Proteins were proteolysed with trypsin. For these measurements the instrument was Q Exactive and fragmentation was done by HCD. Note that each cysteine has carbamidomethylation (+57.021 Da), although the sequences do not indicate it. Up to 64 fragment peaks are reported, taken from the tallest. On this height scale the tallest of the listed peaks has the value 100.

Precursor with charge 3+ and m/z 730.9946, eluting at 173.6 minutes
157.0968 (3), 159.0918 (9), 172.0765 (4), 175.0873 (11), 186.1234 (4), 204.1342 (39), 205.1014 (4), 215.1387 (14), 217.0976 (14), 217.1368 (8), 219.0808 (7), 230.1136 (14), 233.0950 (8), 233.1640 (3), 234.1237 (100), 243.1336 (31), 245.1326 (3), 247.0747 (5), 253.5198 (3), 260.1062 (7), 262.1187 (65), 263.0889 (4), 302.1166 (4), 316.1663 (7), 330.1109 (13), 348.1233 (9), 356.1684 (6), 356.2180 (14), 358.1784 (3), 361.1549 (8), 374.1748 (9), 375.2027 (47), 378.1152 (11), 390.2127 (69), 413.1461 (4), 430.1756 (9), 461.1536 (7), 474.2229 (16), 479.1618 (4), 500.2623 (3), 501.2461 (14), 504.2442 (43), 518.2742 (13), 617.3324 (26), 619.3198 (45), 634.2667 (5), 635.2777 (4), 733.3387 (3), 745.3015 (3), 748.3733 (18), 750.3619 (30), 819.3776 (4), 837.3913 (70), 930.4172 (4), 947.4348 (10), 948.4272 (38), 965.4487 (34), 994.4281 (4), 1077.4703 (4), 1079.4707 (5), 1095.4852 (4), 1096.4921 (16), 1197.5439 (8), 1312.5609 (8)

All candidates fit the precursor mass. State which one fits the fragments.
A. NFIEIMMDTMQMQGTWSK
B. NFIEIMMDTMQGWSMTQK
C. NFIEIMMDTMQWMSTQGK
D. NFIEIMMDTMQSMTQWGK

NFIEIMMDTMQSMTQWGK, labeled D. Matched ions (b and y): 12 for A, 12 for B, 13 for C and 17 for D.

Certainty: 99%
Explained peaks: {"y2": 204.1342, "y3": 390.2127, "y4": 518.2742, "y5": 619.3198, "y6": 750.3619, "y7": 837.3913, "y8": 965.4487, "y9": 1096.4921, "y10": 1197.5439, "y11": 1312.5609, "b2": 262.1187, "b3": 375.2027, "b4": 504.2442, "b5": 617.3324, "b6": 748.3733, "b8": 994.4281, "b9": 1095.4852, "y2-H2O": 186.1234, "y4-H2O": 500.2623, "y4-NH3": 501.2461, "y6-NH3": 733.3387, "y7-H2O": 819.3776, "y8-H2O": 947.4348, "y8-NH3": 948.4272, "y8-H2O^2": 474.2229, "y9-NH3": 1079.4707, "b3-NH3": 358.1784, "b9-H2O": 1077.4703, "a2": 234.1237, "internal-TM-CO": 205.1014, "internal-IE-CO": 215.1387, "internal-IM-CO": 217.1368, "internal-SM": 219.0808, "internal-TQ": 230.1136, "internal-TM": 233.0950, "internal-IE": 243.1336, "internal-IM": 245.1326, "internal-MD": 247.0747, "internal-MQ": 260.1062, "internal-MM": 263.0889, "internal-MDT-H2O": 330.1109, "internal-MDT": 348.1233, "internal-IEI": 356.2180, "internal-TMQ": 361.1549, "internal-EIM": 374.1748, "internal-MMD": 378.1152, "internal-MMDT": 479.1618, "immonium W": 159.0918}